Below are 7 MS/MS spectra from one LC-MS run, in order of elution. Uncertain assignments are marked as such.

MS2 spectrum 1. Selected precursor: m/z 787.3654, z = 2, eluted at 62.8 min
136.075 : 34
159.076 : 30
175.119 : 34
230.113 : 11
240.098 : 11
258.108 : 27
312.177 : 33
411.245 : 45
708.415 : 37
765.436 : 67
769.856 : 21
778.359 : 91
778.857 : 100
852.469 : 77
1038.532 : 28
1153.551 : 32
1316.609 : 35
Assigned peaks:
175.119,y1 +R
312.177,y2 +H
411.245,y3 +V
708.415,y6 +PSI
765.436,y7 +G
852.469,y8 +S
1038.532,y9 +E[Carbamidomethyl]
1153.551,y10 +D
1316.609,y11 +Y
258.108,b2 +QE
240.098,b2-H2O
230.113,a2
778.359,p-H2O 2+
778.857,p-NH3 2+
136.075,immonium Y
Candidate: QEYDE[Carbamidomethyl]SGPSIVHR
Match confidence: 75%
Competing matches: none found

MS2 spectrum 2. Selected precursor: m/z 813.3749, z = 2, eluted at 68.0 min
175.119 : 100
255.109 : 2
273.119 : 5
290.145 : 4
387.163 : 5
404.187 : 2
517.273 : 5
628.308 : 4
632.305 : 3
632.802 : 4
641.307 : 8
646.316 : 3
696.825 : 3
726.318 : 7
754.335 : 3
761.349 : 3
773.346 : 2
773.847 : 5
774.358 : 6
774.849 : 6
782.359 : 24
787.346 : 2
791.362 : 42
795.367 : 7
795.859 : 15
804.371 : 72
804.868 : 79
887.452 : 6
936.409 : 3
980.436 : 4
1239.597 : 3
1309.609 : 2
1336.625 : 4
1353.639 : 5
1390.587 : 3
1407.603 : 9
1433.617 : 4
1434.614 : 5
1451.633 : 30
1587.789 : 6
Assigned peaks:
175.119,y1 +R
290.145,y2 +D
404.187,y3 +N
517.273,y4 +L
646.316,y5 +E
887.452,y7 +LQ
980.436,b8
1451.633,b12
726.318,b12 2+
273.119,y2-NH3
387.163,y3-NH3
628.308,y5-H2O
696.825,y11-H2O 2+
754.335,y12-NH3 2+
1433.617,b12-H2O
1434.614,b12-NH3
804.371,p-H2O 2+
804.868,p-NH3 2+
Candidate: TNEKVELQELNDR plus a calcium ion in place of two protons (+37.947 Da), site not determined
Match confidence: 90%
Competing matches: none found

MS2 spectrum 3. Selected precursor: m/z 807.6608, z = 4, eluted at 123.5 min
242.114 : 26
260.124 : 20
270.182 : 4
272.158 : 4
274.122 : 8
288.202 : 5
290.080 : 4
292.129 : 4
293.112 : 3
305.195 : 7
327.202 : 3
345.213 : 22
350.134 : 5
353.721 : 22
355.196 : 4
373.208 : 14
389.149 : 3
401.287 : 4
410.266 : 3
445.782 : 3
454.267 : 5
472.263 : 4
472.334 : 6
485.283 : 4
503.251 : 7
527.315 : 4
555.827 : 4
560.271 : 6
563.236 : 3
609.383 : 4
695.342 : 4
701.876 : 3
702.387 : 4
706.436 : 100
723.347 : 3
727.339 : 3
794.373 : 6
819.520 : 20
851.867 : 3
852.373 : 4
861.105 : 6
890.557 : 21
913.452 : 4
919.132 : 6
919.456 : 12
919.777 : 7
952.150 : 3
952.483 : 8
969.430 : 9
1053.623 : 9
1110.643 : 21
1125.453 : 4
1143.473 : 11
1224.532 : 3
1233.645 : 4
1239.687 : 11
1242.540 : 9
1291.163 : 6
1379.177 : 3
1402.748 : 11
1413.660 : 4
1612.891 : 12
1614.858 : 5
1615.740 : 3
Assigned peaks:
288.202,y2 +LR
401.287,y3 +I
609.383,y5 +HA
305.195,y5 2+
706.436,y6 +P
353.721,y6 2+
819.520,y7 +L
410.266,y7 2+
890.557,y8 +A
445.782,y8 2+
1053.623,y9 +Y
527.315,y9 2+
1110.643,y10 +G
555.827,y10 2+
1239.687,y11 +E
1402.748,y12 +Y
701.876,y12 2+
1612.891,y14 +PI
952.483,y26 3+
260.124,b3 +TTG
373.208,b4 +I
913.452,b18 2+
242.114,b3-H2O
355.196,b4-H2O
454.267,b5-H2O
345.213,a4
270.182,internal GIV
272.158,internal TGI
292.129,internal GYA
293.112,internal YE
350.134,internal YEG
503.251,internal PIYE
560.271,internal PIYEG
Candidate: TTGIVM[Dioxidation]DSGDGVTHIVPIYEGYALPHAILR
Match confidence: 30%
Competing matches: none found

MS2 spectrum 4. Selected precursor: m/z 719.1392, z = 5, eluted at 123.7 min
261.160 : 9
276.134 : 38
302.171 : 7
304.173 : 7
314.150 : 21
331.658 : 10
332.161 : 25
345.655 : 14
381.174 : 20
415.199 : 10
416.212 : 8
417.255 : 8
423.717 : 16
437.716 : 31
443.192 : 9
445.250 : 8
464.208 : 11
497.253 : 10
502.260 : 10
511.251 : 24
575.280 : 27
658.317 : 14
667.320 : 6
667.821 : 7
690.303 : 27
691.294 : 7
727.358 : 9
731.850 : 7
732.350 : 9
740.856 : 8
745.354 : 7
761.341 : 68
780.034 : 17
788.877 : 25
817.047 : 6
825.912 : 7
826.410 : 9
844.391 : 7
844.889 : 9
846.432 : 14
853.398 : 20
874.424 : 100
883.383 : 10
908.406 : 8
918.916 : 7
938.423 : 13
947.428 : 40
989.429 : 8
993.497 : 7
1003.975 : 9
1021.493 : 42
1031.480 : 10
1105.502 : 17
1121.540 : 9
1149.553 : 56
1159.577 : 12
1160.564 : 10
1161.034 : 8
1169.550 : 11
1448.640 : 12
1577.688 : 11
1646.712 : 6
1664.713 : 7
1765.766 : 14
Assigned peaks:
464.208,b3 +FRC[Carbamidomethyl]
690.303,b5 +PE
345.655,b5 2+
761.341,b6 +A
381.174,b6 2+
874.424,b7 +L
437.716,b7 2+
1021.493,b8 +F
511.251,b8 2+
1149.553,b9 +Q
575.280,b9 2+
853.398,b14-H2O 2+
846.432,a7
993.497,a8
261.160,internal LF
276.134,internal FQ
Candidate: FRC[Carbamidomethyl]PEALFQPC[Carbamidomethyl]FLGM[Oxidation]ESC[Carbamidomethyl]GIHKTTFN[Deamidated]SIVK
Match confidence: 45%
Competing matches: FRC[Carbamidomethyl]PEALFQPC[Carbamidomethyl]FLGM[Oxidation]ESC[Carbamidomethyl]GIHKTTFNSIVK via the M+1 peak 10%
The extra dalton could be deamidation or an isotope peak.

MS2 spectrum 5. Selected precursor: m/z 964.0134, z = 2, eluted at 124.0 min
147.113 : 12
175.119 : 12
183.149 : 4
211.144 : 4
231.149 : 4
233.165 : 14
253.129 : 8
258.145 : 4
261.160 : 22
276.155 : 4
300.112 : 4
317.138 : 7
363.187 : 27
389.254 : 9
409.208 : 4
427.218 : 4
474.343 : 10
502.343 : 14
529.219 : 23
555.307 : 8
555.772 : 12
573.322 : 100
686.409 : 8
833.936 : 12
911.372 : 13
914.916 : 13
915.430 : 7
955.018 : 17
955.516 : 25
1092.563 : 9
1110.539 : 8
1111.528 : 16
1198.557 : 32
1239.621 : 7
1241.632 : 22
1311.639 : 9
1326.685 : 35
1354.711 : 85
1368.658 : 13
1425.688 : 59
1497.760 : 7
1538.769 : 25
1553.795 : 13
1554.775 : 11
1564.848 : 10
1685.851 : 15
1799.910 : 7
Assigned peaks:
175.119,y1 +R
1111.528,y9
1198.557,y10 +S
1311.639,y11 +L
1368.658,y12 +G
1425.688,y13 +G
1538.769,y14 +I
1685.851,y15 +F
389.254,b3 +KLF
502.343,b4 +I
474.343,a4
955.018,p-H2O 2+
258.145,internal GLS
955.516,p-H2O 2+ M+1
Candidate: KLFIGGLSFETTEESLR
Match confidence: 65%
Competing matches: KLFIGGLSFE[Methyl]TTDESLR 10%; KLFIGGLSFETTDE[Methyl]SLR 10%; KLFIGGLSFETTD[Methyl]ESLR 10%
Probably mixed in: C[Carbamidomethyl]RPDQLTGLSLLPLSEK, charge 2, m/z 964.02; its peaks: y1 147.113, y2 276.155, b2 317.138, y3 363.187, b4 529.219, y5 573.322, y6 686.409, b11 1241.632, b12 1354.711, b14 1564.848

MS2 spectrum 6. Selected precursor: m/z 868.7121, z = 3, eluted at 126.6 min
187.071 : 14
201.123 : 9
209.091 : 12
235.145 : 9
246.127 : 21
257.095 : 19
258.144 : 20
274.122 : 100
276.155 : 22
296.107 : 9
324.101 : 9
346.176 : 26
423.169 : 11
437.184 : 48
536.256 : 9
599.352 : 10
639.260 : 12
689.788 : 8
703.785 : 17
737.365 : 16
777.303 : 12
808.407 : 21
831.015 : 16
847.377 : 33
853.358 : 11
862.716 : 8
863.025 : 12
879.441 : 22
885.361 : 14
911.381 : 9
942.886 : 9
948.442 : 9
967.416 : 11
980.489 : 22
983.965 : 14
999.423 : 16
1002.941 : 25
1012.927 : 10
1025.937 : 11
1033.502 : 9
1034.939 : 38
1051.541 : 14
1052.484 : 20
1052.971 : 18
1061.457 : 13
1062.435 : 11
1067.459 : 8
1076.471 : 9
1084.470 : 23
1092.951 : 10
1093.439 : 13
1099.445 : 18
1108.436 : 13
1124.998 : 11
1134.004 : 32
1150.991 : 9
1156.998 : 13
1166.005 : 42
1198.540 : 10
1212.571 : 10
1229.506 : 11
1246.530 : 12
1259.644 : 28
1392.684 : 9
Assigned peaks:
276.155,y2 +EK
737.365,y7
808.407,y8 +A
879.441,y9 +A
980.489,y10 +T
885.361,y16 2+
942.886,y17 2+ +D
999.423,y18 2+ +L
1034.939,y19 2+ +A
1084.470,y20 2+ +V
1166.005,y21 2+ +Y
831.015,y22 3+ +C[Carbamidomethyl]
274.122,b2 +LC[Carbamidomethyl]
437.184,b3 +Y
536.256,b4 +V
258.144,y2-H2O
1033.502,y11-H2O
967.416,y18-CH4SO 2+
1002.941,y19-CH4SO 2+
1025.937,y19-H2O 2+
1134.004,y21-CH4SO 2+
1156.998,y21-H2O 2+
246.127,a2
847.377,p-CH4SO 3+
862.716,p-H2O 3+
863.025,p-NH3 3+
201.123,internal SL
296.107,internal C[Carbamidomethyl]Y-CO
324.101,internal C[Carbamidomethyl]Y
423.169,internal C[Carbamidomethyl]YV
Candidate: LC[Carbamidomethyl]YVALDFEQEM[Oxidation]ATAASSSSLEK and a potassium ion in place of a proton (+37.956 Da), position not fixed by the fragments
Match confidence: 90%
Competing matches: none found

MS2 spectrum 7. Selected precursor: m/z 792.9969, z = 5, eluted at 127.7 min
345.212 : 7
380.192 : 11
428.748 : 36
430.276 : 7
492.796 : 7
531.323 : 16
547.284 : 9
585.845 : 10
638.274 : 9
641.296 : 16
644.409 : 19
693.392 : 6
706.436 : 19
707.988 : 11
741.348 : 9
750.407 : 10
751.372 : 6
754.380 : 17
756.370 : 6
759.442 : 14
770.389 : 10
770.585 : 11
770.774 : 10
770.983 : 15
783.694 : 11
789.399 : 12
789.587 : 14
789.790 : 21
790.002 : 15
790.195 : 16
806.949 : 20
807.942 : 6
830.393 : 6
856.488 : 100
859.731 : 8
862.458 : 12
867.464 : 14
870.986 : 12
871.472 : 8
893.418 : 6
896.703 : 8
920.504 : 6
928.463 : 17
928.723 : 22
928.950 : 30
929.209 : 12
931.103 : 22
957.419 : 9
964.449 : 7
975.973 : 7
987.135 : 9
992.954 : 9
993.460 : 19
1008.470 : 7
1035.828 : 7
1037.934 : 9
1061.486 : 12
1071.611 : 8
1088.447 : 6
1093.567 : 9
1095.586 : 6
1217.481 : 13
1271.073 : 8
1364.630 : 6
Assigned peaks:
430.276,y4
531.323,y5 +T
644.409,y6 +L
759.442,y7 +D
856.488,y8 +P
428.748,y8 2+
492.796,y9 2+ +K
1071.611,y10 +S
585.845,y11 2+ +V
750.407,y14 2+ +DVD
806.949,y15 2+ +I
870.986,y16 2+ +Q
920.504,y17 2+ +V
380.192,b3 +LHE
638.274,b5 +EE
751.372,b6 +I
1008.470,b8 +QE
992.954,b16 2+
1061.486,b17 2+ +H
707.988,b17 3+
783.694,b19 3+ +VQ
859.731,b21 3+ +ID
931.103,b23 3+ +VD
1035.828,b26 3+ +VSK
862.458,y16-NH3 2+
789.399,p-H2O 5+
789.587,p-NH3 5+
789.790,p-NH3 5+ M+1
993.460,b16 2+ M+1
Candidate: LHEEEIQELQAQIQEQHVQIDVDVSKPDLTAALR plus a calcium ion in place of two protons (+37.947 Da), site not determined
Match confidence: 90%
Competing matches: none found
Protein: Vimentin (VIM, P08670) | Organism: Homo sapiens

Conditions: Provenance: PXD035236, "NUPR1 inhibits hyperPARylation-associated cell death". Sample organism: Homo sapiens. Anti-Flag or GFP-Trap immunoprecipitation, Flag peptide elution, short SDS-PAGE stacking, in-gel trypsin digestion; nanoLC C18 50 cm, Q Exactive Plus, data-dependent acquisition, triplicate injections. Recorded for this sample: strain: MiaPaCa-2; material: cell lysate immunoprecipitate; genotype: Flag-NUPR1 overexpression; treatment: control (complete DMEM); time: 24 h; extract: anti-Flag immunoprecipitation. Digestion was done with trypsin. Measured on Q Exactive Plus (HCD).